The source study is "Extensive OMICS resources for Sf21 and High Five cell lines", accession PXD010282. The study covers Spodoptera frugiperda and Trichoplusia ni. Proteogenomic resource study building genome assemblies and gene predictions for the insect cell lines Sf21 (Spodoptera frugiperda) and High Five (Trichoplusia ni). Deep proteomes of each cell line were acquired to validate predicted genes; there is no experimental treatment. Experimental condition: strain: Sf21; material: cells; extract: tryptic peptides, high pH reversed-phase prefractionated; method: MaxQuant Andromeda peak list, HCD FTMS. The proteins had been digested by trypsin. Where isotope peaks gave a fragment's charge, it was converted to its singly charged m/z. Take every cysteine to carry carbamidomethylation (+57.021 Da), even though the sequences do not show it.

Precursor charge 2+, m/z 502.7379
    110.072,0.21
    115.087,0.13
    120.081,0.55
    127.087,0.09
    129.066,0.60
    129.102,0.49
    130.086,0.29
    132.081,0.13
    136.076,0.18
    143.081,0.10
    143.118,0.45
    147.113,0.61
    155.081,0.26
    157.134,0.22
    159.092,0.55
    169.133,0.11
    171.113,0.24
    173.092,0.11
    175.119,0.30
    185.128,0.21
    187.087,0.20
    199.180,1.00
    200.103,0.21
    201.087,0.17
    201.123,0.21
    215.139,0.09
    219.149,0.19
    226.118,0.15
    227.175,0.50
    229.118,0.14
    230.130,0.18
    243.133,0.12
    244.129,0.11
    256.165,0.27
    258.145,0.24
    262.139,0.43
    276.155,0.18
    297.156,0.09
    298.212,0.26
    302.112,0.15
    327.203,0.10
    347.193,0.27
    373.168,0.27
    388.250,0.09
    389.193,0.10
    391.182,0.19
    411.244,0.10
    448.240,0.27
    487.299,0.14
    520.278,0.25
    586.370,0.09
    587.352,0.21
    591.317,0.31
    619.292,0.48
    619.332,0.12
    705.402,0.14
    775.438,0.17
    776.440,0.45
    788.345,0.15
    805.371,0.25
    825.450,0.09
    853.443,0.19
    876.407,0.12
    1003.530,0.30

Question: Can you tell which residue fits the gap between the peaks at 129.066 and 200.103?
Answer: The gap comes to 71.037. The residue that fits is alanine (A), residue mass 71.037.

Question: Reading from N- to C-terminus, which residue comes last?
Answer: Lysine, written K.

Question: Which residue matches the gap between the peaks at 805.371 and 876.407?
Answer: It works out to 71.036, which fits alanine (A) (residue mass 71.037).

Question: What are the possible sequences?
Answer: GAAWDIEDK (firm)

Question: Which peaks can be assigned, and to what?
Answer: b2 at 129.066, y1-H2O at 129.102, y1-NH3 at 130.086, y1 at 147.113, imm W at 159.092, b3 at 200.103, y2-H2O at 244.129, y2 at 262.139, y3-H2O at 373.168, y3 at 391.182, y5 at 619.292, y6-NH3 at 788.345, y6 at 805.371, y7 at 876.407